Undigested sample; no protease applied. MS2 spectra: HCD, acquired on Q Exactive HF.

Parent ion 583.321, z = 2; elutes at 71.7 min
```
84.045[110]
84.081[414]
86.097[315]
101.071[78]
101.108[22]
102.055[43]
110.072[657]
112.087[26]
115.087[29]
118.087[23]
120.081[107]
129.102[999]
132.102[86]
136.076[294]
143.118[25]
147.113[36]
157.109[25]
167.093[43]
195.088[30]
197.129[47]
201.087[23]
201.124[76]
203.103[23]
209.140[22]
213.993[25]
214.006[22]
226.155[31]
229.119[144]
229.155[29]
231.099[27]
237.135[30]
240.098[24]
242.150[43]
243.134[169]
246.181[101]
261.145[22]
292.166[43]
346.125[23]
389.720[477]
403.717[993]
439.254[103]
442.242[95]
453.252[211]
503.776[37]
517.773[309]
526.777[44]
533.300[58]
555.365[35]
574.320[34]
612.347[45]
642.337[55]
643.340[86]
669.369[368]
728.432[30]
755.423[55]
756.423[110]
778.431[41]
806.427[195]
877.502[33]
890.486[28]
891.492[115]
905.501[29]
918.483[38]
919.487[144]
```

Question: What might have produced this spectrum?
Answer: {"RLGDGLGHVEL": "very high"}

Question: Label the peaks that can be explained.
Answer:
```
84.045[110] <Imm-E-H2O>
84.081[414] <unassigned>
86.097[315] <Imm-L/I>
101.071[78] <unassigned>
101.108[22] <unassigned>
102.055[43] <Imm-E>
110.072[657] <Imm-H>
112.087[26] <Imm-R-NH3>
115.087[29] <unassigned>
118.087[23] <unassigned>
120.081[107] <unassigned>
129.102[999] <unassigned>
132.102[86] <y1>
136.076[294] <unassigned>
143.118[25] <unassigned>
147.113[36] <unassigned>
157.109[25] <unassigned>
167.093[43] <int GH-CO>
195.088[30] <int GH>
197.129[47] <unassigned>
201.087[23] <unassigned>
201.124[76] <int VE-CO>
203.103[23] <unassigned>
209.140[22] <int HV-CO>
213.993[25] <unassigned>
214.006[22] <unassigned>
226.155[31] <unassigned>
229.119[144] <int VE>
229.155[29] <unassigned>
231.099[27] <unassigned>
237.135[30] <int HV>
240.098[24] <unassigned>
242.150[43] <unassigned>
243.134[169] <y2-H2O>
246.181[101] <unassigned>
261.145[22] <y2>
292.166[43] <unassigned>
346.125[23] <unassigned>
389.720[477] <unassigned>
403.717[993] <b8²⁺>
439.254[103] <unassigned>
442.242[95] <b4>
453.252[211] <b9²⁺>
503.776[37] <unassigned>
517.773[309] <b10²⁺>
526.777[44] <unassigned>
533.300[58] <unassigned>
555.365[35] <unassigned>
574.320[34] <prec-H2O²⁺>
612.347[45] <b6>
642.337[55] <unassigned>
643.340[86] <unassigned>
669.369[368] <b7>
728.432[30] <unassigned>
755.423[55] <unassigned>
756.423[110] <unassigned>
778.431[41] <a8>
806.427[195] <b8>
877.502[33] <a9>
890.486[28] <unassigned>
891.492[115] <unassigned>
905.501[29] <b9>
918.483[38] <unassigned>
919.487[144] <unassigned>
```

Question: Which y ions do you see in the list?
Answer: y1 and y2.